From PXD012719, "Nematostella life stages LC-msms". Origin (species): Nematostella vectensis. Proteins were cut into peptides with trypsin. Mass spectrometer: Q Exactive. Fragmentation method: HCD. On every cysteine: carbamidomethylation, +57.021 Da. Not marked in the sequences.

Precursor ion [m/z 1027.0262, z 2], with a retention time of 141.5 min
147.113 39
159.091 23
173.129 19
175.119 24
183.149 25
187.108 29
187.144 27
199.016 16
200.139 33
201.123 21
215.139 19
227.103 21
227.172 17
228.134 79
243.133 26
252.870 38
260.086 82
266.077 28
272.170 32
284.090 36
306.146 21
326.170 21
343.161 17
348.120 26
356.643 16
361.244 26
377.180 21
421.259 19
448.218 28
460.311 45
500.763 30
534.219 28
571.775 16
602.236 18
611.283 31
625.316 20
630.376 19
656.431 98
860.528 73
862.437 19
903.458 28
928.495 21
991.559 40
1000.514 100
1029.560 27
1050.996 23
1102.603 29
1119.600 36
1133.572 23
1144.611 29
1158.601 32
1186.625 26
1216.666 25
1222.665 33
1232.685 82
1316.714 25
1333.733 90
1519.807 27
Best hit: SVMDTWTLQMGFPVVTIK
How sure: 99%
Modified residues: none
Error: -2.2 ppm
Cleavages seen: 11 of 17
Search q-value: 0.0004
Protein's organism: Nematostella vectensis
Precursor neutral mass: 2052.038 Da
Peak assignments: 147.11 -> y(1), 159.09 -> immonium W, 187.11 -> b(2), 348.12 -> MDT internal, 361.24 -> y(3), 460.31 -> y(4), 534.22 -> b(5), 656.43 -> y(6), 860.53 -> y(8), 991.56 -> y(9), 1102.60 -> y(10)-NH3, 1119.60 -> y(10), 1232.69 -> y(11), 1316.71 -> y(12)-NH3, 1333.73 -> y(12), 1519.81 -> y(13)